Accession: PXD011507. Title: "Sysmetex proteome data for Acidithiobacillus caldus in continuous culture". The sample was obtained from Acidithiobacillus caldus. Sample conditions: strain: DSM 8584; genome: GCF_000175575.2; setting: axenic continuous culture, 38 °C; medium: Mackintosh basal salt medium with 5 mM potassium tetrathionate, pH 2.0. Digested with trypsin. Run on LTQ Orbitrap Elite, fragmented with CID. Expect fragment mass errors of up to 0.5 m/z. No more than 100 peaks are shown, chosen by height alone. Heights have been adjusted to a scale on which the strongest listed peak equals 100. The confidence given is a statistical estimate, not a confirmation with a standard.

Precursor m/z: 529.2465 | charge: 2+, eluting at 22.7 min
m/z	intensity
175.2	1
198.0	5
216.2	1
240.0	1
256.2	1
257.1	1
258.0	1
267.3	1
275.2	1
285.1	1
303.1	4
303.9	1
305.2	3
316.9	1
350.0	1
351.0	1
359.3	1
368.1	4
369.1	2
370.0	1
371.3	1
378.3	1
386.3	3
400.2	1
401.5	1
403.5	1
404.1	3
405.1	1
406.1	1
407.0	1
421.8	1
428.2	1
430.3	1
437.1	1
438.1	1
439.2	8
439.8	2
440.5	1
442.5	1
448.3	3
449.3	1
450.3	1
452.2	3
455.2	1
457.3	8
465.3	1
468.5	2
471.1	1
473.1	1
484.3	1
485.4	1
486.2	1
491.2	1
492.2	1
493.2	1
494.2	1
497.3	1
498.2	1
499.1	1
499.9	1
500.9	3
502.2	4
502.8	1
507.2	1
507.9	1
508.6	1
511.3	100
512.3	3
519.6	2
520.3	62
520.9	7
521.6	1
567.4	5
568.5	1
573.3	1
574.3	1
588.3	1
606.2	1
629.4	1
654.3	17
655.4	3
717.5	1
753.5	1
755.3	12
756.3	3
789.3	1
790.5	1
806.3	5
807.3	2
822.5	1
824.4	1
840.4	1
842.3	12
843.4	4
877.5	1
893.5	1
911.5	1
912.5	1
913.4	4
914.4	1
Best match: GSASTSDFSAK
Match probability: 99%
Elemental formula: C43H68N12O19; Theoretical neutral mass: 1056.4724 Da; Precursor error: +5.7 ppm; From protein: Metalloprotease PmbA (pmbA, A0A1E7YQQ0); Position in protein: 74-84; Species: Acidithiobacillus caldus; Measured neutral mass: 1056.478 Da
Identified fragments: 198.0 b3-H2O, 303.1 b4, 305.2 y3, 386.3 b5-H2O, 404.1 b5, 405.1 b5 13C, 452.2 y4, 457.3 y9(2+), 500.9 y10(2+), 520.3 prec-H2O(2+), 654.3 y6, 655.4 y6 13C, 755.3 y7, 756.3 y7 13C, 842.3 y8, 843.4 y8 13C, 913.4 y9, 914.4 y9 13C